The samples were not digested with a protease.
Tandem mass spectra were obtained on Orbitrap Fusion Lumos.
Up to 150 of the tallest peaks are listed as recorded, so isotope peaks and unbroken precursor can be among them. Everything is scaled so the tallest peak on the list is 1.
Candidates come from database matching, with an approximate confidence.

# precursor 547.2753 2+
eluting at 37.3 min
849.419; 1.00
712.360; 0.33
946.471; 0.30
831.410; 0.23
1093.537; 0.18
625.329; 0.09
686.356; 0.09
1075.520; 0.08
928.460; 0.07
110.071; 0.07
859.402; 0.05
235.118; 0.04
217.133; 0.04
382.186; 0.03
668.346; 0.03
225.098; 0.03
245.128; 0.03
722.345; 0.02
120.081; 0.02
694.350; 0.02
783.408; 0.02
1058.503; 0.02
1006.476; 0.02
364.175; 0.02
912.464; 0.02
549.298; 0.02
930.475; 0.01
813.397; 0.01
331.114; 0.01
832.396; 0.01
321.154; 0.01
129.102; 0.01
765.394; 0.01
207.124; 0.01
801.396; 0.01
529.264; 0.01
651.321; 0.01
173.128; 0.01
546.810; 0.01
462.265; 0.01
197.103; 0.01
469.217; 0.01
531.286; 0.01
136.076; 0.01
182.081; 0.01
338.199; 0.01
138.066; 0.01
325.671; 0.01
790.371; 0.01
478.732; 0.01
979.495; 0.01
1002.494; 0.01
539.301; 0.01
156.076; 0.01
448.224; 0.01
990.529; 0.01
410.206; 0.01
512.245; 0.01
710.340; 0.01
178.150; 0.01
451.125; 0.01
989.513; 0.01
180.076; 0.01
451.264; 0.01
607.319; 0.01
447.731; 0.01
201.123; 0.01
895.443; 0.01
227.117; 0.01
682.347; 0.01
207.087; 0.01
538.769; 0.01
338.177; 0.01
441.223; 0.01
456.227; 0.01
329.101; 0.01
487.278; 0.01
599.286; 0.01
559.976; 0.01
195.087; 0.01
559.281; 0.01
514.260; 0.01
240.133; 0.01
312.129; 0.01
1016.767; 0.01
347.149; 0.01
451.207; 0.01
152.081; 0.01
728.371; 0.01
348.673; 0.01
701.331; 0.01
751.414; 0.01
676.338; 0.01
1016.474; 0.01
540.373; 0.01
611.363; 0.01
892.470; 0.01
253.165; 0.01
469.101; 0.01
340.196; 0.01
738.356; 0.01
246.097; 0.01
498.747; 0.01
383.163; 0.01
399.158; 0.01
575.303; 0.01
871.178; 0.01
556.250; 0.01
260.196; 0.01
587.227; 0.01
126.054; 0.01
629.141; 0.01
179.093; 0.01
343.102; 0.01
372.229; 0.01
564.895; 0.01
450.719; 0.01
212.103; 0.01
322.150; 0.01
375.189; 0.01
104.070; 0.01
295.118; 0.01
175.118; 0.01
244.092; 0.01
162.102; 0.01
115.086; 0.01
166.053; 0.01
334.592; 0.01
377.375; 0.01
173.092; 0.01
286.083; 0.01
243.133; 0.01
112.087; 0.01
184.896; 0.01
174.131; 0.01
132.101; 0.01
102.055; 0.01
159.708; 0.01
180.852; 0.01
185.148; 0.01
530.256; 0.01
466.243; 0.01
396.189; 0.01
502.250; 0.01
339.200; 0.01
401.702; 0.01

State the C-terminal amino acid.
That is tyrosine (Y).

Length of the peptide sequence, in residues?
9 residues in total.

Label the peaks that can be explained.
Imm-H at 110.071 | Imm-R-NH3 at 112.087 | Imm-F at 120.081 | Imm-Y at 136.076 | SL-CO internal at 173.128 | SL-CO internal iso1 at 174.131 | y1 at 182.081 | HS-CO internal at 197.103 | SL internal at 201.123 | HS-H2O internal at 207.087 | PH-CO internal at 207.124 | a2 at 217.133 | HS internal at 225.098 | b2-H2O at 227.117 | PH internal at 235.118 | b2 at 245.128 | HSS internal at 312.129 | y2-NH3 at 321.154 | PHS internal at 322.150 | y2 at 338.177 | b3-H2O at 364.175 | SSSL internal at 375.189 | b3 at 382.186 | HSSS internal at 399.158 | a4 at 441.223 | b8-H2O^2 at 447.731 | b8-NH3^2 at 448.224 | b4-H2O at 451.207 | y3 at 451.264 | b4 at 469.217 | b5 at 556.250 | y5-H2O at 607.319 | y5 at 625.329 | y6-H2O at 694.350 | y6 at 712.360 | b7-H2O at 738.356 | y7-H2O at 831.410 | y7-NH3 at 832.396 | y7 at 849.419 | b8-NH3 at 895.443 | b8 at 912.464 | y8-H2O at 928.460 | y8 at 946.471 | precursor at 1093.537

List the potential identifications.
  FPHSSSLRY: 99%

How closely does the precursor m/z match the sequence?
The deviation from the calculated m/z of 547.2749 is +0.7 ppm.

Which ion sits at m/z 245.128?
You are looking at b2 at m/z 245.128, which corresponds to the first 2 residues (FP), charge 1+.